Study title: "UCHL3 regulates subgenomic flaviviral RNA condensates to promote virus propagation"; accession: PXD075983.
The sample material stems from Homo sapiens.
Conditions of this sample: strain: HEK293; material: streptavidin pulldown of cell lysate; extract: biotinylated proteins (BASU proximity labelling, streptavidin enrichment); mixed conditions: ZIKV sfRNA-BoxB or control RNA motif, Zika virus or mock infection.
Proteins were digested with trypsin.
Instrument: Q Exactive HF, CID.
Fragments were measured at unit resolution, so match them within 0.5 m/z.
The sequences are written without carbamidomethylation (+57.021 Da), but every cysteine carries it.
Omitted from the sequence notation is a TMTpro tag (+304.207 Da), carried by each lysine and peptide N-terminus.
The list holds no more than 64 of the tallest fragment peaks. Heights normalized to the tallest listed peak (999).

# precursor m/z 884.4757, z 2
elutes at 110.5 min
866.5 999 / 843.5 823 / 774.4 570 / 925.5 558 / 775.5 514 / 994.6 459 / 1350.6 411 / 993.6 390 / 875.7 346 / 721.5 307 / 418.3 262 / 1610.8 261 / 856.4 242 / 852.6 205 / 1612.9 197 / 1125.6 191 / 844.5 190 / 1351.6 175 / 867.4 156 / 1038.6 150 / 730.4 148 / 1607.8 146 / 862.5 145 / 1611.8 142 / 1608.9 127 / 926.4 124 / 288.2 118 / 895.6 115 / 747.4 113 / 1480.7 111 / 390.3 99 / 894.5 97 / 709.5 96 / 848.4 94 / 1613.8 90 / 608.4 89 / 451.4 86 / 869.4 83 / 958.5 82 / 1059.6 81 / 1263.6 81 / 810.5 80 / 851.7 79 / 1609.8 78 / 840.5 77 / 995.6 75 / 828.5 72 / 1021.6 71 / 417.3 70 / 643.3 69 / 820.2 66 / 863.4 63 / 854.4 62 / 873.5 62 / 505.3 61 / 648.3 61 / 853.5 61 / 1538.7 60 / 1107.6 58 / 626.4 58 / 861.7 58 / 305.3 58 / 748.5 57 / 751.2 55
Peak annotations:
- y(2), 288.2
- a(1), 390.3
- y(3), 417.3
- b(1), 418.3
- b(2), 505.3
- y(5)-NH3, 626.4
- y(5), 643.3
- b(4), 709.5
- y(6), 730.4
- b(5), 810.5
- y(7), 843.5
- y(7) isotope, 844.5
- parent-H2O^2+, 875.7
- b(6), 925.5
- b(6) isotope, 926.4
- y(8), 958.5
- b(7)-NH3, 1021.6
- b(7), 1038.6
- y(9), 1059.6
- b(8)-H2O, 1107.6
- b(8), 1125.6
- y(11), 1263.6
- y(12), 1350.6
- b(11), 1480.7
Interpretation: ISGFTDISPEELR 99%
Modified residues: only the fixed ones
Molecular formula: C72[13C]7H127N17[15N]2O26
Calculated monoisotopic mass: 1766.9375 Da
Intensity explained: 39%
Measured neutral mass: 1766.937 Da